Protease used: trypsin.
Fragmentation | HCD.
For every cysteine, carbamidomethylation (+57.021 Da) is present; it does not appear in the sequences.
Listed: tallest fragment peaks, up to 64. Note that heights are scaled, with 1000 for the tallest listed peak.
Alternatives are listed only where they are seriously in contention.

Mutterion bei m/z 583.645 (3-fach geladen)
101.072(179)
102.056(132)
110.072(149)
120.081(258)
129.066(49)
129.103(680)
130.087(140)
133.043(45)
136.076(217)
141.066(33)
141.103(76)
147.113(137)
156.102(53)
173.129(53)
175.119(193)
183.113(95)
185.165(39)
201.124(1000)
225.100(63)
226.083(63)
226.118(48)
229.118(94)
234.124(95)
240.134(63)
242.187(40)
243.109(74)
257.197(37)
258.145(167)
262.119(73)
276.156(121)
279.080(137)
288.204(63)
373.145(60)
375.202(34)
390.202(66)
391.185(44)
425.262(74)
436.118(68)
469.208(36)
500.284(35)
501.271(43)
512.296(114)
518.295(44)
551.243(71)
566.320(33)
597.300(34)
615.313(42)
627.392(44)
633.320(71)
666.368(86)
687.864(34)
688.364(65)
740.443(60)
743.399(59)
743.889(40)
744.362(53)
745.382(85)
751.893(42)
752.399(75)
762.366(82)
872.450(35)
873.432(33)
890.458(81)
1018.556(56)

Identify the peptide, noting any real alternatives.
1) DLQNFLKKEN(deam)KNEK | strong, 95%
2) DLQNFLKKENKN(deam)EK | very weak, 5%
Positional isomers that this scan does not fully resolve.

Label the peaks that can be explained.
101.072 (immonium Q) | 102.056 (immonium E) | 120.081 (immonium F) | 129.103 (y1-H2O+) | 130.087 (y1-NH3+) | 147.113 (y1+) | 201.124 (a2+) | 229.118 (b2+) | 234.124 (NF-CO internal) | 242.187 (LK internal) | 243.109 (QN internal) | 257.197 (KK internal) | 258.145 (y2-H2O+) | 262.119 (NF internal) | 276.156 (y2+) | 375.202 (NFL internal) | 390.202 (y3+) | 500.284 (y4-H2O+) | 501.271 (y4-NH3+) | 518.295 (y4+) | 566.320 (y9++) | 615.313 (y5-H2O+) | 633.320 (y5+) | 688.364 (y11-NH3++) | 744.362 (y6-H2O+) | 752.399 (y12-NH3++) | 762.366 (y6+) | 872.450 (y7-H2O+) | 873.432 (y7-NH3+) | 890.458 (y7+) | 1018.556 (y8+)

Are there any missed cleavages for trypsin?
The chain stayed uncut after K7, K8 and K11, which makes 3.

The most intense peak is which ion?
m/z 201.124 is labelled a2+, which refers to the first 2 residues (DL), charge 1+, minus CO.

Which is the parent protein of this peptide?
Protein S100-A9 (S100A9, P06702), residues 44 to 57.